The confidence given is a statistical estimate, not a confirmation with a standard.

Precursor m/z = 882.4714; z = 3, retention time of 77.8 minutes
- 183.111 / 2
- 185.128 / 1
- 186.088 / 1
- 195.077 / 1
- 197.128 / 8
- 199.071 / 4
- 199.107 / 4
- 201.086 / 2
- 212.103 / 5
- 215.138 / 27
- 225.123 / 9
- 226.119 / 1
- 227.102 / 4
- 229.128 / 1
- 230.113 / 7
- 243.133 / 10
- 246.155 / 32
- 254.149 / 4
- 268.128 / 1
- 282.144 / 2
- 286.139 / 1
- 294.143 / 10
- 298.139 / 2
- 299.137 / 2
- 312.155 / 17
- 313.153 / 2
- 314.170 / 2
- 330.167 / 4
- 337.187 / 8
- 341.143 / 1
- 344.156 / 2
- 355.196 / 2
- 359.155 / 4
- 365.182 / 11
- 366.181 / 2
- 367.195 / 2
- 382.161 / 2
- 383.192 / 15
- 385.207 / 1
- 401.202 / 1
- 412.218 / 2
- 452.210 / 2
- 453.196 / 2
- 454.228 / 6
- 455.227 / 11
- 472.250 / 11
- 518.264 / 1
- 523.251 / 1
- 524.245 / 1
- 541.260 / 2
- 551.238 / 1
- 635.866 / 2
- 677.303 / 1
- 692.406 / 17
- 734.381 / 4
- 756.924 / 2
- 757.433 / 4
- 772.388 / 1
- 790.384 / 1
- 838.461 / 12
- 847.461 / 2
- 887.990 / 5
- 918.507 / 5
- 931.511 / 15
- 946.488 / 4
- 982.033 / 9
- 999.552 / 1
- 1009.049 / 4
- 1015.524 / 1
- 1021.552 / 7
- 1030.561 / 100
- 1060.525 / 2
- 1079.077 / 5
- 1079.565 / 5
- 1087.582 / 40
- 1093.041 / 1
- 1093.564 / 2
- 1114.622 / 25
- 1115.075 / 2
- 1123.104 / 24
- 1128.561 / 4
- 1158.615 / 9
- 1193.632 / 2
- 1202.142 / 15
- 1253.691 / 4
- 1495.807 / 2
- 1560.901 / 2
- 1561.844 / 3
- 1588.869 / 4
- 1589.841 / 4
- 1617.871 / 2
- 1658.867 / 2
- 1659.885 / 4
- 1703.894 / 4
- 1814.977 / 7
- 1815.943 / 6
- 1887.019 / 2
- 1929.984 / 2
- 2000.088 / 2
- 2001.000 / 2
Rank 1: ELSAANPTSVYEIRPVALYVPEAR, secure, 99%
Modified residues: none; Precursor mass error: +2.4 ppm; Share of listed intensity explained: 75%; Backbone bonds with an ion: 17 of 23; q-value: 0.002; From protein: YCII-related domain-containing protein (HYPDE_28038, N0B4Y2); Location: 95-118; Measured neutral mass: 2644.392 Da; Order not shown by the fragments: E1-L2, A5-N6, P15-V16, Y19-V20, P21-E22, A23-R24
Interpreted peaks: 1030.561 y18^2, 1087.582 b20^2, 246.155 y2, 215.138 a2, 1114.622 y10, 1123.104 y20^2, 312.155 b3-H2O, 692.406 y12^2, 1202.142 y22^2, 931.511 y16^2, 383.192 b4-H2O, 838.461 y14^2, 455.227 y4-NH3, 243.133 b2, 982.033 y17^2, 225.123 b2-H2O, 1158.615 y21^2, 197.128 internal PV, 1021.552 y18-H2O^2, 230.113 internal SAA, 454.228 b5-H2O, 212.103 internal NP, 887.990 y15^2, 918.507 y8, 1079.077 b20-NH3^2, 1253.691 y11-NH3, 734.381 y6, 330.167 b3, 227.102 internal PE, 199.107 internal PT, 1658.867 y14-NH3, 635.866 y11^2, 201.086 internal EA, 344.156 internal SAAN, 756.924 y13^2, 1495.807 y13-NH3, 298.139 internal PEA, 847.461 y7, 1193.632 y22-NH3^2, 186.088 internal AN, 268.128 internal PTS-H2O, 999.552 y9-H2O, 401.202 b4, 286.139 internal PTS, 385.207 internal PTSV, 185.128 internal AL, 229.128 y2-NH3

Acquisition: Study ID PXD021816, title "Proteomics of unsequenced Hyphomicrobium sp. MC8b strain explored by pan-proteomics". Source organism: Hyphomicrobium sp. MC8b. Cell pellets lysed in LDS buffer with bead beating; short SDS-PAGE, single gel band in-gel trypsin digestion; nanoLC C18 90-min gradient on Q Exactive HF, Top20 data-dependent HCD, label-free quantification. Sample details: strain: MC8b; material: cells; medium: mineral minimal medium; time: exponential phase; genome: PRJEB40967. The sample was digested using trypsin. Measurements were performed with Q Exactive HF as the instrument.